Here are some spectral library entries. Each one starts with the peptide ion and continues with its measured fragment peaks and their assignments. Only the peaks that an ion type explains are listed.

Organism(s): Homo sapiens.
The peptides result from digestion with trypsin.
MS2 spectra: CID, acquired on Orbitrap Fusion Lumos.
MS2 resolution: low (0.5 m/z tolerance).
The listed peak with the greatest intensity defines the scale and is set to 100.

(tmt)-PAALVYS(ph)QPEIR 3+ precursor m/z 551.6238
288.36  36 = y2
341.53  24 = b5^2
356.50  9 = y6-98^2
423.09  38 = b6^2
437.94  61 = y7-98^2
457.62  39 = b7-98^2
469.38  13 = b3
487.12  100 = y7^2
514.30  24 = y4
527.51  23 = y8-18^2
536.58  29 = y8^2
582.43  55 = b4
583.40  17 = b4 iso1
634.54  11 = b10-98^2
681.35  86 = b5
682.35  41 = b5 iso1
740.12  38 = b11^2
809.23  12 = y6
874.36  14 = y7-98
875.51  9 = y7-98 iso1
972.30  16 = y7
Estimated confidence: 0.99